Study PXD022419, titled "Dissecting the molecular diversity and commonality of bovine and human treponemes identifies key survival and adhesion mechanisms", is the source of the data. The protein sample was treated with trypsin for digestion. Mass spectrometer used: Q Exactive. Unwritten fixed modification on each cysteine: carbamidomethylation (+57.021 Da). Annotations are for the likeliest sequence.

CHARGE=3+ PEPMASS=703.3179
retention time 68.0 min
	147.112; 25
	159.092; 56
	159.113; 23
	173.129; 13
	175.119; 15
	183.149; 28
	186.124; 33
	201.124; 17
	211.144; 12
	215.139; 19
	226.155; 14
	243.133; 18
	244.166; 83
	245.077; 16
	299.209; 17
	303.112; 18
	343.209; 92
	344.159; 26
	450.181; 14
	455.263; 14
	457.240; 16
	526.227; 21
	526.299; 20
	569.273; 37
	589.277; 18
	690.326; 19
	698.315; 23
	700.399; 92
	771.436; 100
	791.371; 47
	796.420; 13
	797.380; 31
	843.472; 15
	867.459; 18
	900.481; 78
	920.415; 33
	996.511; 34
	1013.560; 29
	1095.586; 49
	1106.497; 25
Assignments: 175.119 (y1 +R); 343.209 (y3 +PA); 589.277 (y5 +MD); 690.326 (y6 +T); 791.371 (y7 +T); 920.415 (y8 +E); 1106.497 (y9 +W); 159.092 (Imm-W)
Putative peptide: GLGEMDGTQLWETTMDPAR [very likely, 90%]
Mods: none; Chemical formula: C88H138N24O32S2; Error: -1.5 ppm; Explained intensity: 24%; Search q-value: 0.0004; Order taken from the database: G1-L10, M15-D16, P17-A18
Probable second peptide in the scan: GKIPIGWDEVLEAGSQALPK [z=3] - 147.112 (y1); 186.124 (b2); 244.166 (y2); 299.209 (b3); 700.399 (y7); 771.436 (y8); 900.481 (y9); 996.511 (b9); 1013.560 (y10); 1095.586 (b10)